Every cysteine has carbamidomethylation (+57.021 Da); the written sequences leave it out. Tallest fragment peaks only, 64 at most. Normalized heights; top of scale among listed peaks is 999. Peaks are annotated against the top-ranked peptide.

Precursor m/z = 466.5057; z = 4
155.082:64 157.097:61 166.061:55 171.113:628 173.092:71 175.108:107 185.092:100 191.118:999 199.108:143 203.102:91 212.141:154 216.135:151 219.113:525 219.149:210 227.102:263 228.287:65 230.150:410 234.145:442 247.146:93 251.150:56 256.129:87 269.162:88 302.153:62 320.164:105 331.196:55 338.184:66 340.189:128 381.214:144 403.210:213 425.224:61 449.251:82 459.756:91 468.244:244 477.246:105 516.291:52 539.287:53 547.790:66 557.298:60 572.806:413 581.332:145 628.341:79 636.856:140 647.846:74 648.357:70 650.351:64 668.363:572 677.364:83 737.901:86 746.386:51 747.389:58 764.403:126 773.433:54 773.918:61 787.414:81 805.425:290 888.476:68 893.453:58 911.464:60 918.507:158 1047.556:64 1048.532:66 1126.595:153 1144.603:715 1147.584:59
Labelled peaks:
y2 +SK	234.145
y3 +F	381.214
y4 +S	468.244
y5 +L	581.332
y6 +S	668.363
y7 +H	805.425
y7 2+	403.210
y8 +I	918.507
y8 2+	459.756
y9 +E	1047.556
y10 +P	1144.603
y10 2+	572.806
y11 2+ +K	636.856
y13 2+ +TT	737.901
b2 +AV	171.113
y2-H2O	216.135
y6-H2O	650.351
y7-H2O	787.414
y10-H2O	1126.595
y11-NH3 2+	628.341
int. AT-H2O	155.082
int. AT	173.092
int. TT-CO	175.108
int. TT-H2O	185.092
int. FA-CO	191.118
int. PE-CO	199.108
int. TT	203.102
int. TK-H2O	212.141
int. FA	219.113
int. VF-CO	219.149
int. PE	227.102
int. TK	230.150
int. VF	247.146
int. IH	251.150
int. FAT-H2O	302.153
int. FAT	320.164
int. TTK	331.196
int. IHS	338.184
int. PEI	340.189
int. PEIH	477.246
int. PEIHSL	677.364
Best match: AVFATTKPEIHSLSFSK, probability 0.99
Mods: none
Monoisotopic mass: 1861.9938 Da
Precursor mass error: -0.1 ppm
Matched intensity: 85%
Cleavages seen: 12 of 16
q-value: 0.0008
Specificity: one end was not made by the enzyme

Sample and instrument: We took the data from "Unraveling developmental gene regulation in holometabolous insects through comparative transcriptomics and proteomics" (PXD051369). The sample was sourced from Bombyx mori. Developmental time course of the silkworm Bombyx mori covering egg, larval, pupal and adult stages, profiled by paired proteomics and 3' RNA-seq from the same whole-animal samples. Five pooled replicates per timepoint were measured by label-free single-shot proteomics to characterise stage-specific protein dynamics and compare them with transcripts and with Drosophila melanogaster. The sample: material: whole animal; time: egg, freshly laid (white); stage: egg. Proteins were proteolysed with trypsin. Fragmentation by HCD; spectra measured on Orbitrap Exploris 480.